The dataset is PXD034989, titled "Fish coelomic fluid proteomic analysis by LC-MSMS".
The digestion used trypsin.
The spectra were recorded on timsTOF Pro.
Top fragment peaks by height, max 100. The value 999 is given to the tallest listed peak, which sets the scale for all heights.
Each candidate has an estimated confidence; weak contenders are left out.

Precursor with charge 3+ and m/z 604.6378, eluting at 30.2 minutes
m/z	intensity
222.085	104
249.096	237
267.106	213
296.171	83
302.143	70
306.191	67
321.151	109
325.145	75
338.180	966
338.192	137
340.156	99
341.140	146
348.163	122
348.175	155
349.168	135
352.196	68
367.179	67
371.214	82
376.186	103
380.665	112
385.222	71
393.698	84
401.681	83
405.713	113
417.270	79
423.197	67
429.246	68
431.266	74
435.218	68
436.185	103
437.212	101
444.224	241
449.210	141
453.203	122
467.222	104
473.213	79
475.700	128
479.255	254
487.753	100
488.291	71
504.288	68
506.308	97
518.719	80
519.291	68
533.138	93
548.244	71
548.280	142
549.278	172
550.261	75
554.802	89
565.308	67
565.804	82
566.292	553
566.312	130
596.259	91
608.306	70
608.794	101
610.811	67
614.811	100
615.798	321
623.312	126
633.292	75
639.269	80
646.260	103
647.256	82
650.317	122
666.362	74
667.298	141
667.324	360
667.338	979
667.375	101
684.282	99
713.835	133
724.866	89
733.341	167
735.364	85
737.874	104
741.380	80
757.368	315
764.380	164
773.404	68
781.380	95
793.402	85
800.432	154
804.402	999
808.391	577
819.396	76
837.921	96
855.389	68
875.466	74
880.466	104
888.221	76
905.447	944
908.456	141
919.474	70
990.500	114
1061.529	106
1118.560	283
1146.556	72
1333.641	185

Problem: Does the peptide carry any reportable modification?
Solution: Nope.

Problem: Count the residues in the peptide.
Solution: 16 amino acid residues.

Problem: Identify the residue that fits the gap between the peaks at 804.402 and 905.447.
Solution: The gap comes to 101.045. The residue that fits is threonine (T), residue mass 101.048.

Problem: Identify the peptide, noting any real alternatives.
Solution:
1) HEVISQGGVTHTIDYR, probability 99%

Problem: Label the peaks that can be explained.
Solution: y2 at 338.180 | y3 at 453.203 | y5 at 667.338 | y6 at 804.402 | y7 at 905.447 | y9 at 1061.529 | y10 at 1118.560 | y12 at 1333.641 | y12++ at 667.324 | y14++ at 773.404 | y15++ at 837.921 | b2 at 267.106 | b4 at 479.255 | b5 at 566.292 | b7++ at 376.186 | b8 at 808.391 | b14++ at 737.874 | b15++ at 819.396 | y2-NH3 at 321.151 | y3-NH3 at 436.185 | y5-NH3 at 650.317 | y6-H2O++ at 393.698 | y7-H2O++ at 444.224 | y14-H2O++ at 764.380 | b2-H2O at 249.096 | b3-H2O at 348.163 | b5-H2O at 548.280 | b7-H2O++ at 367.179 | b10-H2O at 990.500 | b12-H2O++ at 614.811 | internal-HTI at 352.196 | internal-HTID at 467.222

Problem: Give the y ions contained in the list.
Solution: y2, y3, y5, y6, y7, y9, y10, y12, y14 and y15.

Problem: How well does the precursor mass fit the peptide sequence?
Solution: Theory gives m/z 604.6393; the error is then -2.6 ppm.

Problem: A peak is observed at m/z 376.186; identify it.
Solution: mz=376.186; ion=b7++; description=the first 7 residues (HEVISQG), charge 2+